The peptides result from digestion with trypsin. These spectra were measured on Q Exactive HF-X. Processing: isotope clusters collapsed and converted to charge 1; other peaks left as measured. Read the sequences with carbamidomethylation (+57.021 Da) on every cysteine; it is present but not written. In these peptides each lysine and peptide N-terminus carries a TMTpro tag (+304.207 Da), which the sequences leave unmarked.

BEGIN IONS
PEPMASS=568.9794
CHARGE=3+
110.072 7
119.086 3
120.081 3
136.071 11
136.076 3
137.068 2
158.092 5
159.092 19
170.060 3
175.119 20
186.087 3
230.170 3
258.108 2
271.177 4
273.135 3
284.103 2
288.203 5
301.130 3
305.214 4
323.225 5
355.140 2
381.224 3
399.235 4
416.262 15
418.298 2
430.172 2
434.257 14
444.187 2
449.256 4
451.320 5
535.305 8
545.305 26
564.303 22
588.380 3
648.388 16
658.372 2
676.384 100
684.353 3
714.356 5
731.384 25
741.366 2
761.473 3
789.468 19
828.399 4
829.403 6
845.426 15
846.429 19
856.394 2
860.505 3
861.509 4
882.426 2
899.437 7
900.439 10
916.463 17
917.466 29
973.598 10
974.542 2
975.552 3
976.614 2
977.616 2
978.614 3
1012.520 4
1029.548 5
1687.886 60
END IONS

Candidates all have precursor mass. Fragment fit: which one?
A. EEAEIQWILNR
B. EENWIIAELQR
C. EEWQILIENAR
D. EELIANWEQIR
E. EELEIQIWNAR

Option: D; peptide: EELIANWEQIR. Matching b and y ions: 2 for A, 4 for B, 2 for C, 13 for D and 4 for E.

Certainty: near certain
Fragment ions: {"175.119": "y1", "288.203": "y2", "416.262": "y3", "545.305": "y4", "731.384": "y5", "845.426": "y6", "916.463": "y7", "1029.548": "y8", "434.257": "b1", "676.384": "b3", "789.468": "b4", "860.505": "b5", "974.542": "b6", "158.092": "y1-NH3", "271.177": "y2-NH3", "399.235": "y3-NH3", "714.356": "y5-NH3", "828.399": "y6-NH3", "899.437": "y7-NH3", "1012.520": "y8-NH3", "658.372": "b3-H2O", "535.305": "a2", "648.388": "a3", "761.473": "a4", "186.087": "int. AN", "258.108": "int. EQ", "273.135": "int. NW-CO", "301.130": "int. NW", "430.172": "int. NWE", "444.187": "int. WEQ", "159.092": "W immonium", "305.214": "cleaved tag"}